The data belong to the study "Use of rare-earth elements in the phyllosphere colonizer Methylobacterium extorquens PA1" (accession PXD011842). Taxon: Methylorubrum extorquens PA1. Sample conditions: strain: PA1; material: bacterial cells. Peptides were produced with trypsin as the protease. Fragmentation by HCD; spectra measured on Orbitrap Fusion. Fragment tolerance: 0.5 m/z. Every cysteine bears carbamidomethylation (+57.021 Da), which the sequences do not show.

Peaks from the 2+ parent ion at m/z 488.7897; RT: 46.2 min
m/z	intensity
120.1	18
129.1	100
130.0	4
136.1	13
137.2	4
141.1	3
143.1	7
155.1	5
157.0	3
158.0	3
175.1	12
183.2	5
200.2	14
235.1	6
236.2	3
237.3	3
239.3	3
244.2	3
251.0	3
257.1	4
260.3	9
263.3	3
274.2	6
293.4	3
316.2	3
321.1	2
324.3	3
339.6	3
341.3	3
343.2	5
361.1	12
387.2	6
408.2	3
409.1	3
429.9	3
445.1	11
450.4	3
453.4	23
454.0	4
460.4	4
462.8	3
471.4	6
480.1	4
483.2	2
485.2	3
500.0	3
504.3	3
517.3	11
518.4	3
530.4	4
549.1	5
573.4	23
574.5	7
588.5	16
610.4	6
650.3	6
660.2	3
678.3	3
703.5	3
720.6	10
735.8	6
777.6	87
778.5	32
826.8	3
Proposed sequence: AKGFWIVR, 99%
Mods: none
Theoretical neutral mass: 975.5654 Da
Share of listed intensity explained: 44%
Bonds covered: 6 of 7
Precursor neutral mass: 975.565 Da
Stretches of unproven order: W5-I6
Annotation:
- 175.1: y1 +R
- 274.2: y2 +V
- 573.4: y4 +WI
- 720.6: y5 +F
- 361.1: y5++
- 777.6: y6 +G
- 453.4: y7++ +K
- 200.2: b2 +AK
- 183.2: b2-NH3
- 239.3: b3-H2O
- 120.1: Imm-F
- 574.5: y4 M+1
- 778.5: y6 M+1